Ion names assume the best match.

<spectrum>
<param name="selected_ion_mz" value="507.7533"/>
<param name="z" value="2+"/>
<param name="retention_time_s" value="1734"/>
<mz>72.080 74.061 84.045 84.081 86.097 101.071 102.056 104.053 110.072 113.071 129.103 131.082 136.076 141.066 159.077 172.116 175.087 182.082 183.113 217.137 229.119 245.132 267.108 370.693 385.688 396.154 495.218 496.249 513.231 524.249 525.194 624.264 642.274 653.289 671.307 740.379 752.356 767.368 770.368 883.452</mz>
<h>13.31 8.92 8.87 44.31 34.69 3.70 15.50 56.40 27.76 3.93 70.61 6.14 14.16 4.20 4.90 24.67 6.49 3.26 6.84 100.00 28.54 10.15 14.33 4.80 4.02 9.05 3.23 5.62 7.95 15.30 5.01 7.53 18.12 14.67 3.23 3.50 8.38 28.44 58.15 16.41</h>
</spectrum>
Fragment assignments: 513.231 -> y(4), 642.274 -> y(5), 770.368 -> y(6), 385.688 -> y(6)^2+, 883.452 -> y(7), 245.132 -> b(2), 229.119 -> y(2)-H2O, 495.218 -> y(4)-H2O, 624.264 -> y(5)-H2O, 752.356 -> y(6)-H2O, 217.137 -> a(2), 267.108 -> internal-EH, 396.154 -> internal-EEH, 524.249 -> internal-KEEH, 525.194 -> internal-EEHE, 72.080 -> V immonium, 84.045 -> E-H2O immonium, 84.081 -> K-NH3 immonium, 86.097 -> L/I immonium, 102.056 -> E immonium, 104.053 -> M immonium, 110.072 -> H immonium
First choice: MLKEEHEV
ID confidence: 0.98
Modifications: none; Calculated monoisotopic mass: 1013.4852 Da; Precursor mass error: +6.8 ppm; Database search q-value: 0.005; Protein: Interferon-induced transmembrane protein 3 (IFITM3, Q01628); Species: Homo sapiens; Measured neutral mass: 1013.492 Da; Order taken from the database: E5-V8

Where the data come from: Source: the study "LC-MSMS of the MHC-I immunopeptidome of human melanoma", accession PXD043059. The sample derives from Homo sapiens. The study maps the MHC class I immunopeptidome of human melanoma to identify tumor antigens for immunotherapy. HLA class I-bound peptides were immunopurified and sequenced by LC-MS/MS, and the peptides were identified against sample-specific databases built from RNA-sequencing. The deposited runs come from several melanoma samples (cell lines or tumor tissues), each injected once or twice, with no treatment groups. No protease digestion was performed before the peptides were measured. MS used: orbitrap.